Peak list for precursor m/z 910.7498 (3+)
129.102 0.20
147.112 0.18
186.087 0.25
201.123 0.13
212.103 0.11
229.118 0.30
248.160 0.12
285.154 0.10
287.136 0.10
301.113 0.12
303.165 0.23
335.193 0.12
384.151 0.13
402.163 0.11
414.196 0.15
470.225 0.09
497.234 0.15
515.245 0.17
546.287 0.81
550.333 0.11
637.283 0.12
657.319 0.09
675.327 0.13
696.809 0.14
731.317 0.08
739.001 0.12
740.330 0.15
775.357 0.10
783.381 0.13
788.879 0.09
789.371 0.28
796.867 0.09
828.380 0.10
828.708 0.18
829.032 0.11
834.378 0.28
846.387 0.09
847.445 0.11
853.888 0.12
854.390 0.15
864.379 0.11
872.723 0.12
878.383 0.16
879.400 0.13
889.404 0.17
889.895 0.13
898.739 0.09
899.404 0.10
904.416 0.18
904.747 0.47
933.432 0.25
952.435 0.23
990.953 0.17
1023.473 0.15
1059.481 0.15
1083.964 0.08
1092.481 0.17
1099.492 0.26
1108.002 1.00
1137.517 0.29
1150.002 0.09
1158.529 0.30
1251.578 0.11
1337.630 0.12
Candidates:
  LDGQTPHDERQDSINAYNEPNSTK picked at isotope +1 (prob. 90%)
Modifications: none
Elemental formula: C112H173N35O45
Theoretical neutral mass: 2728.2325 Da
Intensity explained: 78%
Bond coverage: 18 of 23
Observed mass: 2729.228 Da (M+1 peak)
Ion assignments: 129.102 [y1-H2O+] | 147.112 [y1+] | 186.087 [internal GQ] | 201.123 [a2+] | 212.103 [internal PN] | 229.118 [b2+] | 248.160 [y2+] | 287.136 [internal GQT] | 301.113 [internal DGQ] | 335.193 [y3+] | 402.163 [internal DGQT] | 414.196 [b4+] | 497.234 [b5-H2O+] | 515.245 [b5+] | 546.287 [y5+] | 657.319 [y6-H2O+] | 675.327 [y6+] | 696.809 [b12++] | 731.317 [b13-H2O++] | 740.330 [b13++] | 789.371 [y7+] | 796.867 [b14++] | 834.378 [y22+++] | 853.888 [b15++] | 854.390 [b15++ isotope] | 864.379 [b8+] | 872.723 [y23+++] | 889.404 [b16++] | 904.416 [prec-H2O+++] | 904.747 [prec-NH3+++] | 933.432 [y16++] | 952.435 [y8+] | 990.953 [y17++] | 1023.473 [y9+] | 1059.481 [y18++] | 1083.964 [b19-NH3++] | 1092.481 [b19++] | 1099.492 [y19-NH3++] | 1108.002 [y19++] | 1137.517 [y10+] | 1150.002 [y20-NH3++] | 1158.529 [y20++] | 1337.630 [y12+]

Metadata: The sample material stems from Homo sapiens. Proteolysis was carried out with trypsin. Precursors were fragmented using HCD.